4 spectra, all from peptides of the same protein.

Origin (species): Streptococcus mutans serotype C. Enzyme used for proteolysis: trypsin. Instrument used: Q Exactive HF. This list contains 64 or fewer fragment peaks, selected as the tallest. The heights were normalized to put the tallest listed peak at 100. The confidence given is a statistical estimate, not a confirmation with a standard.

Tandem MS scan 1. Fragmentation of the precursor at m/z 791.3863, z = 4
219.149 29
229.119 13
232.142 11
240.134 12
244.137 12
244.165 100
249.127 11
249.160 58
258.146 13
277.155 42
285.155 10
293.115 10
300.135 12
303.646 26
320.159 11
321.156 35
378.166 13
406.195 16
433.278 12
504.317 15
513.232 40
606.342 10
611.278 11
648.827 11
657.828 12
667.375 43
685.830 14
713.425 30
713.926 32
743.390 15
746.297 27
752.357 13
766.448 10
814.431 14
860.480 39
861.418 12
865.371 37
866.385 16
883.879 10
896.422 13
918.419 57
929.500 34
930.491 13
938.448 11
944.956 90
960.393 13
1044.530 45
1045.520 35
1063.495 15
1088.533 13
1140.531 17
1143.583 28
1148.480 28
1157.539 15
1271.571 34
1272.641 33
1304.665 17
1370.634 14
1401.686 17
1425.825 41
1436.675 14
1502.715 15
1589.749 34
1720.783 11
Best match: IYEPASGAELGSVPAMSTEEVDYVYASAKK
Match probability: 99%
Fragment matches:
- 229.119: EV internal
- 240.134: LGS-H2O internal
- 249.160: a2
- 258.146: LGS internal
- 277.155: b2
- 293.115: YE internal
- 300.135: PAM internal
- 378.166: VDY internal
- 406.195: b3
- 433.278: y4
- 504.317: y5
- 513.232: PASGAE internal
- 667.375: y6
- 766.448: y7
- 896.422: y16++
- 918.419: b9
- 929.500: y8
- 944.956: y17++
- 1044.530: y9
- 1088.533: b11
- 1143.583: y10
- 1157.539: b12-H2O
- 1272.641: y11
- 1370.634: y27-NH3++
- 1401.686: y12
- 1502.715: y13
- 1589.749: y14
- 1720.783: y15

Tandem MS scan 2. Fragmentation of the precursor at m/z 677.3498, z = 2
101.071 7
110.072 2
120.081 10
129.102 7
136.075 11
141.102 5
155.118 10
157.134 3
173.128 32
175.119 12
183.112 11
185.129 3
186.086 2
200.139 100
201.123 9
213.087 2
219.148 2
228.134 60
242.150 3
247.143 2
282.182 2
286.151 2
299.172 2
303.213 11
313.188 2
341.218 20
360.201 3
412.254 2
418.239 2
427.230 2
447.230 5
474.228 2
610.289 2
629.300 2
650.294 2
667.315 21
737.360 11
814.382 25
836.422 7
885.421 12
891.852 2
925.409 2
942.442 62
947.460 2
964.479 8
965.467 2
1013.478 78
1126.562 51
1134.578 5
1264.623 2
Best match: NIIAGAFGYSGQR
Match probability: 99%
Fragment matches:
- 101.071: imm(Q)
- 120.081: imm(F)
- 136.075: imm(Y)
- 157.134: IA-CO internal
- 175.119: y1
- 185.129: IA internal
- 186.086: GQ internal
- 200.139: a2
- 228.134: b2
- 242.150: IAG internal
- 286.151: y2-NH3
- 313.188: IAGA internal
- 341.218: b3
- 360.201: y3
- 412.254: b4
- 447.230: y4
- 610.289: y5
- 650.294: y6-NH3
- 667.315: y6
- 814.382: y7
- 885.421: y8
- 925.409: y9-NH3
- 942.442: y9
- 1013.478: y10
- 1126.562: y11

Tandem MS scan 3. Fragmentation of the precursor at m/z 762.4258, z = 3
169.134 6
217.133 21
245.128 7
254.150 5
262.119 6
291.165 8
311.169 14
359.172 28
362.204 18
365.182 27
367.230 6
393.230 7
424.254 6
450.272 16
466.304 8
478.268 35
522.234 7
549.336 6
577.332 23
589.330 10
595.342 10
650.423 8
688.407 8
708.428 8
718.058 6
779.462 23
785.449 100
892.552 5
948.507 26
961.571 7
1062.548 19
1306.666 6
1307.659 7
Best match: EPVGLVLAISPFNYPVNLAGSK
Match probability: 99%
Fragment matches:
- 217.133: PF-CO internal
- 245.128: PF internal
- 254.150: PVG internal
- 262.119: FN internal
- 291.165: y3
- 311.169: PVN internal
- 359.172: PFN internal
- 362.204: y4
- 365.182: b4-H2O
- 367.230: PVGL internal
- 393.230: y8++
- 424.254: PVNL internal
- 466.304: PVGLV internal
- 478.268: b5-H2O
- 522.234: PFNY internal
- 577.332: b6-H2O
- 589.330: y6
- 595.342: b6
- 688.407: y7
- 708.428: b7
- 779.462: b8
- 785.449: y8
- 892.552: b9
- 948.507: y9
- 961.571: b10-H2O
- 1062.548: y10
- 1306.666: y12
- 1307.659: y12 13C

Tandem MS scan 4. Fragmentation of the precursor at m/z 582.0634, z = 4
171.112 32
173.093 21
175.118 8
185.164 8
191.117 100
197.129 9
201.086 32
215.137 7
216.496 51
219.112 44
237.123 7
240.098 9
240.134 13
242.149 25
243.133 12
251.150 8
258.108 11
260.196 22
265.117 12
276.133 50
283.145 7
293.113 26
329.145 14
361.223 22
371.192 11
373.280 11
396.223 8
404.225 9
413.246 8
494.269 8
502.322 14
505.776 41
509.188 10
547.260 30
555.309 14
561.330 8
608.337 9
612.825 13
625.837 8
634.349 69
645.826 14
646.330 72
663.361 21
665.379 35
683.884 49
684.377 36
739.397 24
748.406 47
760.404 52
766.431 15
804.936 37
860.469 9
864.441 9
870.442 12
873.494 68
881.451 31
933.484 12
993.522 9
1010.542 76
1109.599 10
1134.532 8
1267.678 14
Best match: AFGIAEQLEVGTVHINNKTQR
Match probability: 99%
Fragment matches:
- 171.112: GI internal
- 173.093: AE-CO internal
- 175.118: y1
- 191.117: a2
- 201.086: AE internal
- 215.137: LE-CO internal
- 219.112: b2
- 240.098: EQ-H2O internal
- 242.149: QL internal
- 243.133: LE internal
- 251.150: HI internal
- 258.108: EQ internal
- 276.133: b3
- 329.145: AEQ internal
- 371.192: EQL internal
- 404.225: y3
- 505.776: y8++
- 555.309: y9++
- 625.837: y11-NH3++
- 634.349: y11++
- 683.884: y12++
- 739.397: y13-H2O++
- 748.406: y13++
- 760.404: y6
- 804.936: y14++
- 860.469: y15-NH3++
- 873.494: y7
- 933.484: y16++
- 993.522: y8-NH3
- 1010.542: y8
- 1109.599: y9
- 1267.678: y11
Further peaks fit a co-eluting peptide: RFNEVKVNAPSAEDTYEILK (4+, m/z 581.55): y2 260.196, y3 373.280, y4 502.322, b4 547.260, b5 646.330, y5 665.379, y6 766.431, y7 881.451

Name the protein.
NADP-dependent glyceraldehyde-3-phosphate dehydrogenase (gapN, Q59931).

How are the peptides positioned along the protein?
IYEPASGAELGSVPAMSTEEVDYVYASAKK (22-51), EPVGLVLAISPFNYPVNLAGSK (142-163), NIIAGAFGYSGQR (271-283), AFGIAEQLEVGTVHINNKTQR (417-437).

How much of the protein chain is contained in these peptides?
18% (86 of 475 residues).